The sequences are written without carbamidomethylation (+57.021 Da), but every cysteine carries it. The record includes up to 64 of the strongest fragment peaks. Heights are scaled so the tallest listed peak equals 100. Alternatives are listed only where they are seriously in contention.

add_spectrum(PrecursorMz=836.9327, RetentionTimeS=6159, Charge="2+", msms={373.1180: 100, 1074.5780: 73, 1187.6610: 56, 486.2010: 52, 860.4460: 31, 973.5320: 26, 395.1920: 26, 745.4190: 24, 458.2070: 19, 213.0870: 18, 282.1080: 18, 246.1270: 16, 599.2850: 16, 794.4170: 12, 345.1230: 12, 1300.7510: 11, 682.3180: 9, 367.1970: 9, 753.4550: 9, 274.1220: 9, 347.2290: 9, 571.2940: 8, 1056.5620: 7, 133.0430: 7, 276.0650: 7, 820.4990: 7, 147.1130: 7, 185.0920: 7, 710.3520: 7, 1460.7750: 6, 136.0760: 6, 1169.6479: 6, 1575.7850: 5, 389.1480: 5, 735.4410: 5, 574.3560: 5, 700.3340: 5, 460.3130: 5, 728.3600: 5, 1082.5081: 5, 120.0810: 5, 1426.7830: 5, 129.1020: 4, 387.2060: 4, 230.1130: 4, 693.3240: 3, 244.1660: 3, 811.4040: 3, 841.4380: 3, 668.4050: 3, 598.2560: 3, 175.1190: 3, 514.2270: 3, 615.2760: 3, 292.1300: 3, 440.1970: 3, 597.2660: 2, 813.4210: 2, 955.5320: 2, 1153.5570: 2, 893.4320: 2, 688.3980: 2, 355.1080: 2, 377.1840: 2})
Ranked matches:
1. PDCIITLDGNNLTVK	0.99
Chemical formula: C71H121N19O25S | Precursor mass error: +0.4 ppm | Share of listed intensity explained: 77% | Bonds covered: 12 of 14 | Residues the ladder does not order: P1-D2, T13-V14
Explained peaks:
y1: 147.1130
y3: 347.2290
y4: 460.3130
y5: 574.3560
y6: 688.3980
y7: 745.4190
y8: 860.4460
y9: 973.5320
y10: 1074.5780
y11: 1187.6610
y12: 1300.7510
y13: 1460.7750
b2: 213.0870
b3: 373.1180
b4: 486.2010
b5: 599.2850
b6: 700.3340
b7: 813.4210
y1-H2O: 129.1020
y10-H2O: 1056.5620
y11-H2O: 1169.6479
b3-H2O: 355.1080
b6-H2O: 682.3180
a2: 185.0920
a3: 345.1230
a4: 458.2070
a5: 571.2940
internal CI-CO: 246.1270
internal CI: 274.1220
internal DC: 276.0650
internal CII: 387.2060
internal DCI: 389.1480
immonium C(cam): 133.0430

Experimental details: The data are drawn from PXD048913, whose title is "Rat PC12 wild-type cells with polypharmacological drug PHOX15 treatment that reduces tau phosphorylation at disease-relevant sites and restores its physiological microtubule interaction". The sample originates from Rattus norvegicus. The digestion used trypsin. The instrument in this experiment was Q Exactive.